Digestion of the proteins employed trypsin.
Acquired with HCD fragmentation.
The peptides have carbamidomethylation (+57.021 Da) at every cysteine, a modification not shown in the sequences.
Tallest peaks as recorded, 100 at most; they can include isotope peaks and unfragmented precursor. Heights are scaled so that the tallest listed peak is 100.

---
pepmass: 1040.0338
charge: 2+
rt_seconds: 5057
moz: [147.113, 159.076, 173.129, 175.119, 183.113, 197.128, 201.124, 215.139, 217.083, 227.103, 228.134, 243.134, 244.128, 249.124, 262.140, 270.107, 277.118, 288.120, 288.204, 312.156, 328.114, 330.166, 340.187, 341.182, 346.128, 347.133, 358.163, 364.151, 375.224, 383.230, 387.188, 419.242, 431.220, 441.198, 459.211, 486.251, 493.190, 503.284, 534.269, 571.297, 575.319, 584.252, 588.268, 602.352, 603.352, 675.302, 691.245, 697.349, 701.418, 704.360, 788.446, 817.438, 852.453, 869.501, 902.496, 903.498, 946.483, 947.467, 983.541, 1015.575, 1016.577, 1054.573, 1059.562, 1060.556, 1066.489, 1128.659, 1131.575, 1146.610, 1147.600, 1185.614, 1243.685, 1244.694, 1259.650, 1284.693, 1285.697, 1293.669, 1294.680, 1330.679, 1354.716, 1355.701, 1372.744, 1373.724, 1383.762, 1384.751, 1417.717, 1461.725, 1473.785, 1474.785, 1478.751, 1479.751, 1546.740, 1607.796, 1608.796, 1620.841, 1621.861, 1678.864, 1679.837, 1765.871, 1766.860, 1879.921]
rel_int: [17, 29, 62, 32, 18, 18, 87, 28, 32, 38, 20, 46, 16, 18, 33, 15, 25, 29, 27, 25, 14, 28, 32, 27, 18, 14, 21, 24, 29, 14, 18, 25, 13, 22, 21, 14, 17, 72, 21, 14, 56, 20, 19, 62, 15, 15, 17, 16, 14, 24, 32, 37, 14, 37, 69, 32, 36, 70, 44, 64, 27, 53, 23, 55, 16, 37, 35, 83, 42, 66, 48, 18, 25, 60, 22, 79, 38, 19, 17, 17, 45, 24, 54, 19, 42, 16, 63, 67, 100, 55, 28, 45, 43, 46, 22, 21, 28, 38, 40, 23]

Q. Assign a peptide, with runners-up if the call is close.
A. LESEFTEDLLNSVVQLDK - high, 99%

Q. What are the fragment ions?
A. 147.113 -> y1, 215.139 -> a2, 243.134 -> b2, 244.128 -> y2-H2O, 262.140 -> y2, 312.156 -> b3-H2O, 330.166 -> b3, 358.163 -> EDL internal, 364.151 -> SEF internal, 375.224 -> y3, 441.198 -> b4-H2O, 459.211 -> b4, 486.251 -> y4-NH3, 493.190 -> ESEF internal, 503.284 -> y4, 588.268 -> b5-H2O, 602.352 -> y5, 603.352 -> y5 13C, 701.418 -> y6, 788.446 -> y7, 902.496 -> y8, 903.498 -> y8 13C, 1015.575 -> y9, 1016.577 -> y9 13C, 1128.659 -> y10, 1243.685 -> y11, 1244.694 -> y11 13C, 1354.716 -> y12-H2O, 1355.701 -> y12-NH3, 1372.744 -> y12, 1473.785 -> y13, 1474.785 -> y13 13C, 1620.841 -> y14

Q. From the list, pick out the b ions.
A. b2, b3 and b4.

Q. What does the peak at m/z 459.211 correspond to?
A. The m/z 459.211 peak is b4, meaning the first 4 residues (LESE), charge 1+.

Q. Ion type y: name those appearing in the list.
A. y1, y2, y3, y4, y5, y6, y7, y8, y9, y10, y11, y12, y13 and y14.

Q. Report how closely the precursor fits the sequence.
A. The theoretical m/z is 1040.0282, which gives an error of +5.3 ppm.